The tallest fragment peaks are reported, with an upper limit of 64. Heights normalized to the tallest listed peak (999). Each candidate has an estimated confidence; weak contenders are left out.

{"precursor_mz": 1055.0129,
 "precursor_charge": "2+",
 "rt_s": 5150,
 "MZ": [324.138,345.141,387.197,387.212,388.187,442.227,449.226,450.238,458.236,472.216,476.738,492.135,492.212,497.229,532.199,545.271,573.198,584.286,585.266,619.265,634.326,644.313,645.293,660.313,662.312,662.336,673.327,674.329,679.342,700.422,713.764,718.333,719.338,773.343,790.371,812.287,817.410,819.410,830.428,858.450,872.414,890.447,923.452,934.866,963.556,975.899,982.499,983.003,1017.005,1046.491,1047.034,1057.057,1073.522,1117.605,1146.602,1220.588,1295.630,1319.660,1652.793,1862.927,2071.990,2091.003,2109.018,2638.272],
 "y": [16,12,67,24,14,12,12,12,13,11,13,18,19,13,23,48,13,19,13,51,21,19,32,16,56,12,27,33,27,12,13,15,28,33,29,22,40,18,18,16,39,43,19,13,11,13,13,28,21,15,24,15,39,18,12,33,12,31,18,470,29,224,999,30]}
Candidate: QTDFGLQVFSEAIQSAPDR
Probability correct: 99%
Calculated mass: 2108.0174 Da | Error: -2.9 ppm | Backbone bonds with an ion: 10 of 18 | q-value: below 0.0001 | Source protein: Plasminogen activator inhibitor 1 (LOC113052059, A0A6P6KIJ2) | Protein positions: 25-43 | Measured neutral mass: 2108.011 Da
Peak labels:
| m/z | ion |
|---|---|
| 345.141 | b(3)+ |
| 387.197 | y(3)+ |
| 442.227 | int EAIQ |
| 458.236 | y(4)+ |
| 492.212 | b(4)+ |
| 532.199 | b(5)-NH3+ |
| 545.271 | y(5)+ |
| 645.293 | b(6)-NH3+ |
| 662.312 | b(6)+ |
| 673.327 | y(6)+ |
| 773.343 | b(7)-NH3+ |
| 790.371 | b(7)+ |
| 872.414 | b(8)-NH3+ |
| 1046.491 | precursor-NH3++ |
| 1073.522 | y(10)+ |
| 1220.588 | y(11)+ |
| 1319.660 | y(12)+ |
| 2109.018 | precursor+ |
Probably mixed in: FVPLNQMYSLVVVEDNNK (2+, m/z 1055.03): y(5)+ 619.265, y(6)+ 718.333, y(7)+ 817.410, b(7)+ 830.428, y(14)+ 1652.793, y(16)+ 1862.927

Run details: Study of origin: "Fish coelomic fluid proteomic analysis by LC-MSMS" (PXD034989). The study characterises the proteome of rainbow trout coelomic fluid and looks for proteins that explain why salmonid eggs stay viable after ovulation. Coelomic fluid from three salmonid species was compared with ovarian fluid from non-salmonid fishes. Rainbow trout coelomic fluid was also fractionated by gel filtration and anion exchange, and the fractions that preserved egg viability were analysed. Digestion was done with trypsin. These spectra were measured on timsTOF Pro.